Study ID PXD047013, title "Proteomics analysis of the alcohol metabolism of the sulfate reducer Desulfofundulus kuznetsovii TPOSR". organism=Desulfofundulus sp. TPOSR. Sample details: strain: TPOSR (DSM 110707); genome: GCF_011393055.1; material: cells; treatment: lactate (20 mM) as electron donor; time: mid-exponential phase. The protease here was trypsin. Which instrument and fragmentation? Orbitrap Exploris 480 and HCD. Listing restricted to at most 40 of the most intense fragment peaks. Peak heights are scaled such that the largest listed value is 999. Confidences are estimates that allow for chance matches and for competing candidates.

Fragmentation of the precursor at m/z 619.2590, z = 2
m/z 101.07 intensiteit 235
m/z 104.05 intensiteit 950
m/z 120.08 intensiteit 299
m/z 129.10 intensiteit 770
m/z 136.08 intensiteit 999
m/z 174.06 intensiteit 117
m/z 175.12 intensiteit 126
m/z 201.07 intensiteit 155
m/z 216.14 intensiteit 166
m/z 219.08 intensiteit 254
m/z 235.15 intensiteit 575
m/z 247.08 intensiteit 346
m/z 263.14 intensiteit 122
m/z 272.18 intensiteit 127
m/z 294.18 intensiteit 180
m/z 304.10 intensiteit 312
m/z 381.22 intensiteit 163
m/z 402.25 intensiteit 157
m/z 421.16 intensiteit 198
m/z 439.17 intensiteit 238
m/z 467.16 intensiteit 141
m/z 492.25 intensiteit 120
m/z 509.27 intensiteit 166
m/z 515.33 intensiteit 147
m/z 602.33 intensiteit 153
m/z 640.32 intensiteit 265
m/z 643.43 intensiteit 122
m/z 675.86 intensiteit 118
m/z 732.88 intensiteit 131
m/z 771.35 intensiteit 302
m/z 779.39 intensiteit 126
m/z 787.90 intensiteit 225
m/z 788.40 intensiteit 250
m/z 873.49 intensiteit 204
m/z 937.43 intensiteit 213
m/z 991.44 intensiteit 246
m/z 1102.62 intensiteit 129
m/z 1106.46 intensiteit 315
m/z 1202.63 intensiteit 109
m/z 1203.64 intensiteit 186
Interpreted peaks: 294.18 is y2 +KF; 381.22 is y3 +S; 509.27 is y4 +Q; 640.32 is y5 +M; 771.35 is y6 +M; 991.44 is y8 +GY; 1106.46 is y9 +D; 247.08 is b2 +MD; 304.10 is b3 +G; 467.16 is b4 +Y; 492.25 is y4-17; 219.08 is a2; 439.17 is a4; 216.14 is SK internal; 101.07 is imm. Q; 104.05 is imm. M; 120.08 is imm. F; 136.08 is imm. Y
Candidates: {"MDGYMMQSKF": "secure"}
Mass error: +4.6 ppm; Explained intensity: 56%; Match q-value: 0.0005; Neutral mass: 1236.503 Da; Specificity: one end was not made by the enzyme